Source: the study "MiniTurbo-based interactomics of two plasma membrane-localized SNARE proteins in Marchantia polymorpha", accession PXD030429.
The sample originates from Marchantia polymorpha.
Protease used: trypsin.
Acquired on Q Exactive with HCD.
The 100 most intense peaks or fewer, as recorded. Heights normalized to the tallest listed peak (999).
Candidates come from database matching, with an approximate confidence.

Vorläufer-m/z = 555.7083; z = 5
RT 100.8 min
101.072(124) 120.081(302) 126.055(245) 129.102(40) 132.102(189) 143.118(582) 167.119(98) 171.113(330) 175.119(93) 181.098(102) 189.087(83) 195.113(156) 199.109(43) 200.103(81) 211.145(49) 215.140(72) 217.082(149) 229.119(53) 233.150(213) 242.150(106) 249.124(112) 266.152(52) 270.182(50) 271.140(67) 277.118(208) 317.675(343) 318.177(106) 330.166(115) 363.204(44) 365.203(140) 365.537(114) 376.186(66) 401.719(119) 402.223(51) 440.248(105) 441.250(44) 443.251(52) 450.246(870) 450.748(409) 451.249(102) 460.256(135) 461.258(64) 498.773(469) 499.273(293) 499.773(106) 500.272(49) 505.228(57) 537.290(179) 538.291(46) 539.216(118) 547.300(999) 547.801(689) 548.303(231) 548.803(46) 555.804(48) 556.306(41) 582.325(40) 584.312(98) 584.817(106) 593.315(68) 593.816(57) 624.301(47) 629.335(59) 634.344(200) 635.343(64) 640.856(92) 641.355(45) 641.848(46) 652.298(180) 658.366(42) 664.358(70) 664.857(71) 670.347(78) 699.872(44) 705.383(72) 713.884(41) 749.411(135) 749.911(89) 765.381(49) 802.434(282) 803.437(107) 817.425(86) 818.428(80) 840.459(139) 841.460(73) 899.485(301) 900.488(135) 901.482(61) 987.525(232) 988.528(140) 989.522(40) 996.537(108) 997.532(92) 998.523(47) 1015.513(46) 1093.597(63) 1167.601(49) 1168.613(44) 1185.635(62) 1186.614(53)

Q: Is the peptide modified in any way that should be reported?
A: No.

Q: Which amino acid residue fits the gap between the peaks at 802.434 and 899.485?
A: Subtraction gives 97.051, which matches the residue mass of proline (P) (97.053).

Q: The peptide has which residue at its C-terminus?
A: R, that is, arginine.

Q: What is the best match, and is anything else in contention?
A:
- AVVLRGEDFPTLQAALPPPPAPPQHR (0.99)

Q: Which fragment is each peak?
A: imm Q 101.072, imm F 120.081, a2 143.118, PP-CO internal 167.119, b2 171.113, y1 175.119, PT-H2O internal 181.098, PP internal 195.113, PT internal 199.109, QA internal 200.103, LP internal 211.145, TL internal 215.140, LQ internal 242.150, PPA internal 266.152, b3 270.182, QAA internal 271.140, y5++ 317.675, y5++ iso1 318.177, PPPA internal 363.204, y10+++ 365.203, y10+++ iso1 365.537, y7++ 401.719, y7++ iso1 402.223, PTLQ internal 440.248, PTLQ internal iso1 441.250, y8++ 450.246, y8++ iso1 450.748, y8++ iso2 451.249, PPPPA internal 460.256, PPPPA internal iso1 461.258, y9++ 498.773, y9++ iso1 499.273, y9++ iso2 499.773, y9++ iso3 500.272, y4 537.290, y4 iso1 538.291, y10++ 547.300, y10++ iso1 547.801, y10++ iso2 548.303, y10++ iso3 548.803, PTLQAA internal 582.325, b11-H2O++ 584.312, b11-H2O++ iso1 584.817, b11++ 593.315, b11++ iso1 593.816, y5 634.344, y5 iso1 635.343, b12-H2O++ 640.856, b12-H2O++ iso1 641.355, y6 705.383, b13++ 713.884, b14++ 749.411, b14++ iso1 749.911, y7 802.434, y7 iso1 803.437, b8 840.459, b8 iso1 841.460, y8 899.485, y8 iso1 900.488, b9 987.525, b9 iso1 988.528, b9 iso2 989.522, y9 996.537, y9 iso1 997.532, y10 1093.597, b11 1185.635

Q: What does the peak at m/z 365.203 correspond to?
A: m/z 365.203 is y10+++: the last 10 residues (PPPPAPPQHR), charge 3+.

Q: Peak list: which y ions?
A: y1, y4, y5, y6, y7, y8, y9 and y10.

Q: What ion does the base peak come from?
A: The peak at m/z 547.300 is y10++: the last 10 residues (PPPPAPPQHR), charge 2+.

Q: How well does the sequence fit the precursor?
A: A theoretical m/z of 555.7078 puts the error at +0.8 ppm.